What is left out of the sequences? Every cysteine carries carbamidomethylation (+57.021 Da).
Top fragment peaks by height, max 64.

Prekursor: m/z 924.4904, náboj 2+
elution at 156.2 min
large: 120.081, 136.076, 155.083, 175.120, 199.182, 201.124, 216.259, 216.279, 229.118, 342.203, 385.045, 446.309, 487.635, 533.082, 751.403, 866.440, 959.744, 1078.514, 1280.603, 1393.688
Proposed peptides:
1. DILIITTPDDLTSFQR: 99%
PTMs: none
Chemical formula: C82H134N20O28
Theoretical neutral mass: 1846.9676 Da
Intensity explained: 70%
Bond coverage: 8 of 15
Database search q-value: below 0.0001
Organism: Proteus mirabilis
Marked peaks: 175.120 is y1, 751.403 is y6, 866.440 is y7, 1078.514 is y9, 1280.603 is y11, 1393.688 is y12, 229.118 is b2, 342.203 is b3, 201.124 is a2, 120.081 is Imm-F

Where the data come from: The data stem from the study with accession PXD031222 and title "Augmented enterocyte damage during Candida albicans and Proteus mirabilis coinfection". The study covers Candida albicans and Proteus mirabilis HI4320. Recorded for this sample: strain: HI4320; medium: KBM cell culture medium; treatment: none (unconditioned medium); time: 5 h. The proteins underwent trypsin digestion. Instrument of acquisition: Q Exactive HF.